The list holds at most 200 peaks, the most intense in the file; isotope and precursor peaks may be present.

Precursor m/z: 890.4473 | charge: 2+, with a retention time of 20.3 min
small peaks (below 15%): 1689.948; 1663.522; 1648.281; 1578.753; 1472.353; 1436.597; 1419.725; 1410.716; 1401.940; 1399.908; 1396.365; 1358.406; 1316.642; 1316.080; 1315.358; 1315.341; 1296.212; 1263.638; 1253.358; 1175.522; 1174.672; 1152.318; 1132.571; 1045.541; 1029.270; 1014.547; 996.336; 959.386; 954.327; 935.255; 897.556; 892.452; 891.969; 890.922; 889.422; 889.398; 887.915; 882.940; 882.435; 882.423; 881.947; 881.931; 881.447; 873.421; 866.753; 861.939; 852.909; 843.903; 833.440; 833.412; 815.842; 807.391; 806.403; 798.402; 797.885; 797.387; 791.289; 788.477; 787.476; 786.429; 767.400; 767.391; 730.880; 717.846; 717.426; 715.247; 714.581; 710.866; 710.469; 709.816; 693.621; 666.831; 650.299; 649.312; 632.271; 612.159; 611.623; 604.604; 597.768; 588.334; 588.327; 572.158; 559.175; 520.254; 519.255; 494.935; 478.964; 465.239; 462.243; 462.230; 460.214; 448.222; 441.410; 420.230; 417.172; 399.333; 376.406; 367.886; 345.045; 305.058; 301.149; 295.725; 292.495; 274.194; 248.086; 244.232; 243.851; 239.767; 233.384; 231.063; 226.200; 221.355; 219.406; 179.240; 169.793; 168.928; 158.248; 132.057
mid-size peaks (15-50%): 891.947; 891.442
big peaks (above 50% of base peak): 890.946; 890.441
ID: SVNFAESEEAKKVIND
Probability correct: 0.99
Calculated monoisotopic mass: 1778.8687 Da
Backbone bonds with an ion: 10 of 15
Stretches of unproven order: S1-V2, A10-K11, K12-V13, N15-D16
Fragment annotation:
248.086  y2+
588.334  y5+
787.476  y7+
1045.541  y9+
1132.571  y10+
666.831  y12++
797.387  y14++
301.149  b3+
448.222  b4+
519.255  b5+
1419.725  b13+
231.063  y2-NH3+
1175.522  b11-NH3+
881.447  p-H2O++
881.931  p-NH3++
890.441  p++
797.885  y14++ iso1
881.947  p-H2O++ iso1
882.435  p-NH3++ iso1
882.940  p-NH3++ iso2
890.946  p++ iso1
891.442  p++ iso2
891.947  p++ iso3

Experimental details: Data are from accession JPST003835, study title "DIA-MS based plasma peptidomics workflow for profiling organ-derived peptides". Sample species: Mus musculus. The sample: material: plasma; extract: endogenous peptide extract. Enzyme: none (no digestion step). Measured on timsTOF HT.